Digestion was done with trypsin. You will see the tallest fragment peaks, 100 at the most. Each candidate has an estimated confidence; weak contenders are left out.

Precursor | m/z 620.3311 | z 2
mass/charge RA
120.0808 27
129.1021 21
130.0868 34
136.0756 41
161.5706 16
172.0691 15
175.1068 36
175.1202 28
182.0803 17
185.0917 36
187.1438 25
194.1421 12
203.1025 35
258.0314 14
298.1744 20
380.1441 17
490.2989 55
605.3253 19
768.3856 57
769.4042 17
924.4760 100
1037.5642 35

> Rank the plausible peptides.
TTIGVYDTITR (almost certain)

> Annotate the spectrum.
y(1) +R at 175.1202 | y(4) +TIT at 490.2989 | y(5) +D at 605.3253 | y(6) +Y at 768.3856 | y(8) +GV at 924.4760 | y(9) +I at 1037.5642 | b(2) +TT at 203.1025 | b(2)-H2O at 185.0917 | b(3)-H2O at 298.1744 | a(2) at 175.1068 | YDT internal at 380.1441 | immonium Y at 136.0756

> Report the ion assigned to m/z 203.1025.
It is b(2) at m/z 203.1025: the first 2 residues (TT), charge 1+.

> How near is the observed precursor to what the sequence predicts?
The deviation from the calculated m/z of 620.3326 is -2.4 ppm.

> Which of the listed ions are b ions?
b2.